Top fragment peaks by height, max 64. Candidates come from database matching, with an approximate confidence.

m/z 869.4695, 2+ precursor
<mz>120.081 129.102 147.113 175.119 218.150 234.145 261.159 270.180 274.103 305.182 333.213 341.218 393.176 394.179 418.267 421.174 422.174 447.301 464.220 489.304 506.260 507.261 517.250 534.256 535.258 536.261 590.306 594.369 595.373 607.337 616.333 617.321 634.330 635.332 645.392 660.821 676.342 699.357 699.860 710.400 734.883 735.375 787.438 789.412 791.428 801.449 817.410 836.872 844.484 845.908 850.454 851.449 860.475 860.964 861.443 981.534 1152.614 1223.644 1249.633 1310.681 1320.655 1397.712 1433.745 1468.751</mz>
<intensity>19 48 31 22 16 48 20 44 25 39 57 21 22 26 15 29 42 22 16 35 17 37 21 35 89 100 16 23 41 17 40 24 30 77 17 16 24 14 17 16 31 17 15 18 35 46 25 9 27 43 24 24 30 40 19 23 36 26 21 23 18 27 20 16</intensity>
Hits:
1. GVIASSAGNHAQGVALSAK: firm, 99%
Mods: none
Molecular formula: C73H124N24O25
Calculated mass: 1736.9169 Da
Bond coverage: 13 of 18
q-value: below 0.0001
Residues whose order the peaks leave open: G1-V2, G8-H10, A11-Q12, G13-V14
Peak assignments: 147.113 (y1+), 218.150 (y2+), 305.182 (y3+), 418.267 (y4+), 489.304 (y5+), 645.392 (y7+), 844.484 (y9+), 1152.614 (y12+), 1223.644 (y13+), 1310.681 (y14+), 1397.712 (y15+), 699.357 (y15++), 1468.751 (y16+), 734.883 (y16++), 791.428 (y17++), 270.180 (b3+), 341.218 (b4+), 1249.633 (b14+), 1320.655 (b15+), 1433.745 (b16+), 129.102 (a2+), 860.964 (prec-NH3++), 699.860 (y15++ M+1)

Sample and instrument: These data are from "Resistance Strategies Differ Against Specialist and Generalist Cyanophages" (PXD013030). Recorded for this sample: organism: Synechococcus; treatment: cyanophage infection. Proteins were proteolysed with trypsin. Instrument: Q Exactive (fragmentation by HCD).